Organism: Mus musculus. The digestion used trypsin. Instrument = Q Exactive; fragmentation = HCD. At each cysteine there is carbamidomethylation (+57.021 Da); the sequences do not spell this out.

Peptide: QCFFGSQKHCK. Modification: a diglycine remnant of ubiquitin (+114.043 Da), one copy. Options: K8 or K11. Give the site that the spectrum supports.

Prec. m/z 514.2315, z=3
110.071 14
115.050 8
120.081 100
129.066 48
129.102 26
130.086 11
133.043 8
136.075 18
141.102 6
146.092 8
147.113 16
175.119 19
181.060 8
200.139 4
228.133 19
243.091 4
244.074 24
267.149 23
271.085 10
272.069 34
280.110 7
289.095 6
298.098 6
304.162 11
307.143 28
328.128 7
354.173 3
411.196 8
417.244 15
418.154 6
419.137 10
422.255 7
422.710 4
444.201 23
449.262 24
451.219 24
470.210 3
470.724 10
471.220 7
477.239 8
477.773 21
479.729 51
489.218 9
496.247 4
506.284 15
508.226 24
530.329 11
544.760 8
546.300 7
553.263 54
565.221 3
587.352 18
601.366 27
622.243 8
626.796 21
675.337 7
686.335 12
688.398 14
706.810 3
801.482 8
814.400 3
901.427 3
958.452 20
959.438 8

Judged by y1 at 147.113, y2 at 307.143 and y3 at 444.201, the fit is to K8 and not to K11. The modification is placed on K8, which gives QCFFGSQK(gg)HCK.

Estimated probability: 99%
Matched peaks: 147.113 y1, 307.143 y2, 444.201 y3, 686.335 y4, 814.400 y5, 901.427 y6, 451.219 y6 2+, 958.452 y7, 479.729 y7 2+, 553.263 y8 2+, 626.796 y9 2+, 706.810 y10 2+, 289.095 b2, 129.102 y1-H2O, 130.086 y1-NH3, 470.724 y7-H2O 2+, 471.220 y7-NH3 2+, 271.085 b2-H2O, 272.069 b2-NH3, 418.154 b3-H2O, 419.137 b3-NH3, 565.221 b4-H2O, 622.243 b5-H2O, 508.226 p-H2O 3+, 298.098 int HC, 110.071 H immonium, 120.081 F immonium, 133.043 C(cam) immonium